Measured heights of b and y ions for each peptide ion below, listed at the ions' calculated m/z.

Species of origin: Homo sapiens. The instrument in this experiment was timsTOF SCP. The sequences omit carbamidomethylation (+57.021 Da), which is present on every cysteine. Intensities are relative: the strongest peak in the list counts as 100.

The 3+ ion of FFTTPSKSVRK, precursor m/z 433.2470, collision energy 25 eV
* (295.144 65) [b2]
* (401.251 100) [y7²⁺]
* (451.775 89) [y8²⁺]
* (489.314 36) [y4]
* (502.298 59) [y9²⁺]
* (704.441 15) [y6]
* (801.494 56) [y7]

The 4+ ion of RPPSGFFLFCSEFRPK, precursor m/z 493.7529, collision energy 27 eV
* (495.267 81) [b5]
* (535.758 37) [y8²⁺]
* (642.336 100) [b6]
* (789.404 34) [b7]
* (1070.509 64) [y8]

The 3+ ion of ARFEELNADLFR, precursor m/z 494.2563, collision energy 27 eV
* (228.146 3) [b2]
* (317.153 58) [b5²⁺]
* (322.187 38) [y2]
* (375.214 28) [b3]
* (435.271 55) [y3]
* (466.235 28) [b8²⁺]
* (504.257 64) [b4]
* (550.298 100) [y4]
* (621.336 72) [y5]
* (633.299 82) [b5]
* (735.378 21) [y6]
* (746.383 37) [b6]
* (860.426 32) [b7]
* (931.463 10) [b8]
* (1046.490 40) [b9]

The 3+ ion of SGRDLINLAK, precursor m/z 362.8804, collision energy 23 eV
* (218.150 57) [y2]
* (331.234 52) [y3]
* (416.189 49) [b4]
* (445.277 28) [y4]
* (471.790 55) [y8²⁺]
* (529.273 100) [b5]
* (558.361 27) [y5]
* (642.357 40) [b6]
* (756.400 33) [b7]
* (786.472 18) [y7]

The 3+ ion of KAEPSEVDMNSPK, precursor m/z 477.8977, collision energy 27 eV
* (244.166 34) [y2]
* (288.644 27) [y5²⁺]
* (329.182 25) [b3]
* (331.198 32) [y3]
* (426.235 22) [b4]
* (445.241 53) [y4]
* (513.267 41) [b5]
* (552.255 25) [y10²⁺]
* (576.281 40) [y5]
* (642.309 100) [b6]
* (643.290 28) [b12²⁺]
* (691.308 64) [y6]
* (741.378 20) [b7]
* (790.376 40) [y7]
* (856.405 12) [b8]
* (919.419 39) [y8]

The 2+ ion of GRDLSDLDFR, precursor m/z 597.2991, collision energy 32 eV
* (322.187 99) [y2]
* (329.157 85) [b3]
* (550.298 21) [y4]
* (644.300 90) [b6]
* (752.357 68) [y6]
* (872.411 100) [b8]

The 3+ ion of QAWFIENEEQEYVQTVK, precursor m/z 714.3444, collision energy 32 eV
* (386.182 81) [b3]
* (475.287 10) [y4]
* (533.251 62) [b4]
* (574.356 100) [y5]
* (646.335 75) [b5]
* (737.419 89) [y6]
* (775.377 27) [b6]

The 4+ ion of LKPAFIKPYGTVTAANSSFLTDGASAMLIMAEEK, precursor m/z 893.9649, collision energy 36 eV
* (405.198 54) [y3]
* (476.235 54) [y4]
* (557.345 52) [b5]
* (607.276 69) [y5]
* (608.858 86) [b11²⁺]
* (708.916 82) [b13²⁺]
* (720.360 60) [y6]
* (733.847 39) [y14²⁺]
* (744.435 69) [b14²⁺]
* (779.953 100) [b15²⁺]
* (798.524 41) [b7]
* (833.444 74) [y7]
* (836.975 66) [b16²⁺]
* (880.491 92) [b17²⁺]
* (907.439 84) [y17²⁺]
* (924.007 89) [b18²⁺]
* (964.484 95) [y8]
* (1035.521 68) [y9]
* (1043.495 64) [y20²⁺]
* (1054.083 73) [b20²⁺]
* (1122.553 54) [y10]
* (1250.612 28) [y12]
* (1258.106 50) [y25²⁺]

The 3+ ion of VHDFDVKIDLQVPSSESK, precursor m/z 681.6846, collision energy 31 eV
* (234.145 35) [y2]
* (237.135 42) [b2]
* (352.162 36) [b3]
* (450.219 29) [y4]
* (477.756 62) [b8²⁺]
* (499.230 27) [b4]
* (535.269 69) [b9²⁺]
* (537.251 23) [y5]
* (545.275 46) [y10²⁺]
* (591.811 54) [b10²⁺]
* (614.257 25) [b5]
* (634.304 100) [y6]
* (655.841 44) [b11²⁺]
* (705.375 41) [b12²⁺]
* (713.325 33) [b6]
* (715.398 47) [y13²⁺]
* (733.373 34) [y7]
* (797.417 5) [b14²⁺]
* (841.420 31) [b7]
* (846.446 46) [y15²⁺]
* (861.431 74) [y8]
* (903.960 25) [y16²⁺]
* (905.455 61) [b16²⁺]
* (972.489 27) [y17²⁺]
* (974.515 46) [y9]
* (1089.542 33) [y10]

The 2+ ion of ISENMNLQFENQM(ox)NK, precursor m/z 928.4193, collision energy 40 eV
* (330.166 46) [b3]
* (408.191 57) [y3]
* (536.250 55) [y4]
* (575.249 100) [b5]
* (650.293 71) [y5]
* (689.292 72) [b6]
* (779.335 43) [y6]
* (802.376 88) [b7]
* (926.404 23) [y7]
* (930.435 46) [b8]
* (1054.462 38) [y8]
* (1077.503 57) [b9]
* (1167.546 46) [y9]
* (1281.589 37) [y10]

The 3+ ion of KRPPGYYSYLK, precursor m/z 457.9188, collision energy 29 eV
* (260.197 12) [y2]
* (268.669 39) [b5²⁺]
* (350.200 30) [b6²⁺]
* (382.256 51) [b3]
* (423.260 42) [y3]
* (431.732 32) [b7²⁺]
* (475.248 28) [b8²⁺]
* (479.309 40) [b4]
* (495.750 41) [y8²⁺]
* (510.292 100) [y4]
* (536.330 26) [b5]
* (622.327 34) [y10²⁺]
* (673.356 26) [y5]
* (699.394 43) [b6]
* (836.419 25) [y6]
* (862.457 22) [b7]
* (893.440 31) [y7]
* (949.489 31) [b8]
* (1112.552 20) [b9]

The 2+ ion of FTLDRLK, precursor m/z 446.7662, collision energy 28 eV
* (416.298 16) [y3]
* (477.234 5) [b4]
* (531.325 43) [y4]
* (633.336 38) [b5]
* (644.409 100) [y5]
* (745.457 77) [y6]
* (746.420 32) [b6]